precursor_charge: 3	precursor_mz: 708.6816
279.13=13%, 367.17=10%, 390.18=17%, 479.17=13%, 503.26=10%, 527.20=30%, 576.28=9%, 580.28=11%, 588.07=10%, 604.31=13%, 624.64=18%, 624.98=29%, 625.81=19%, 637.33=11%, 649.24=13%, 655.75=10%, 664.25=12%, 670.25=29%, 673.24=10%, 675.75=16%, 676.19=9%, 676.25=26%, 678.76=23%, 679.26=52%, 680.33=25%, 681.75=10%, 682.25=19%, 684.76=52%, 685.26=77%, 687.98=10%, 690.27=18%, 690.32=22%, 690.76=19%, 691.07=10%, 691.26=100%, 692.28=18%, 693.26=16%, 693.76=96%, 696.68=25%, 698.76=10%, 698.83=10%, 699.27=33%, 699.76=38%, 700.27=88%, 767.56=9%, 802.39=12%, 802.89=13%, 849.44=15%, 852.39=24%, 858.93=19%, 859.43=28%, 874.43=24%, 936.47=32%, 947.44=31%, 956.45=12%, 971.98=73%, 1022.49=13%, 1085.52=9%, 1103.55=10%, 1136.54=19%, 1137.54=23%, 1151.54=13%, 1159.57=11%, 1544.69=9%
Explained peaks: 390.18 y3 | 503.26 y4 | 576.28 y10^2+ | 604.31 y5 | 625.81 y11^2+ | 852.39 y7 | 874.43 b8 | 936.47 b17^2+ | 947.44 y17-H2O^2+ | 956.45 y17^2+ | 971.98 b18^2+ | 1022.49 y9 | 1085.52 b10-NH3 | 1151.54 y10 | 1159.57 b11
Peptide call: VLNDDFGLVEGLM[+15.9949]TTIHAY (0.99)
Modified residues: oxidation on M13
Molecular formula: C95H146N22O31S
Theoretical neutral mass: 2123.0245 Da
Mass error: -0.7 ppm
Cleavage: one end was not made by the enzyme

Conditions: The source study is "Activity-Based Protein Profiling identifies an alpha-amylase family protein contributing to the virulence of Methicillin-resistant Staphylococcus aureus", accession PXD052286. The sample under study is from Staphylococcus aureus. Sample details: strain: USA300 JE2; material: cells; medium: tryptic soy agar with 100 mM MgCl2; time: 24 h growth; extract: streptavidin enrichment of probe-labelled proteins. Proteolysis was carried out with trypsin. Setup: LTQ Orbitrap, CID.